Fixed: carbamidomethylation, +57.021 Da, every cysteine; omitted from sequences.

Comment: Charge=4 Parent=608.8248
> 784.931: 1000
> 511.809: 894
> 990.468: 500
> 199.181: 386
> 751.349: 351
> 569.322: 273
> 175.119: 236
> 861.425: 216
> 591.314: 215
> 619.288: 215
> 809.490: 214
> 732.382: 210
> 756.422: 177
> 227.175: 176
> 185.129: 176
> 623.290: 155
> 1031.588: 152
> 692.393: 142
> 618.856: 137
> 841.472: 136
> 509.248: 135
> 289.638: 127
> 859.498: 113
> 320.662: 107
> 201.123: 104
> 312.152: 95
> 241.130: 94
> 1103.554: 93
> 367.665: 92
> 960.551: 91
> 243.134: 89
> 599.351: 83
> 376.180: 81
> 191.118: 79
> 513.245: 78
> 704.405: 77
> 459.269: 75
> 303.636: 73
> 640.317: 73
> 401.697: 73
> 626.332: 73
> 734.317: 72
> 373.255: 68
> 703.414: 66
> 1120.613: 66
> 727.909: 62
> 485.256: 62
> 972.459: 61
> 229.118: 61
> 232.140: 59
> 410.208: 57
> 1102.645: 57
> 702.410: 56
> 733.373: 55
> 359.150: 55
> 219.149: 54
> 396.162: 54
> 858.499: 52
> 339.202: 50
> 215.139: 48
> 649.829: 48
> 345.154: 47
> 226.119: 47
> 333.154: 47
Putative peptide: SGHGGLNQLGGAFVN[Deamidated]GRPLPEVVR, probability 99%
Modifications: deamidation on N15
Monoisotopic mass: 2431.2720 Da
Error: -0.8 ppm
Cleavages seen: 15 of 23
Protein: Paired box protein Pax-8 (Pax8, Q00288)
Protein positions: 8-31
Species: Mus musculus
Precursor neutral mass: 2431.270 Da
Fragment ions: 784.93 [y15 2+] | 511.81 [y9 2+] | 751.35 [b8] | 569.32 [y10 2+] | 175.12 [y1] | 809.49 [y7] | 756.42 [y14 2+] | 623.29 [b7] | 692.39 [y12 2+] | 618.86 [y11 2+] | 841.47 [y16 2+] | 509.25 [b6] | 201.12 [int. EV-CO] | 312.15 [b7 2+] | 367.67 [b8-NH3 2+] | 599.35 [y5] | 376.18 [b8 2+] | 303.64 [b7-NH3 2+] | 734.32 [b8-NH3] | 373.26 [y3] | 1120.61 [y10-NH3] | 727.91 [y13 2+] | 229.12 [int. EV] | 396.16 [b5] | 333.15 [int. GGAF]

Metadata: The biological material was derived from Mus musculus. Sample conditions: genotype: wild type. Cleaved with trypsin. Peptide fragmentation: HCD.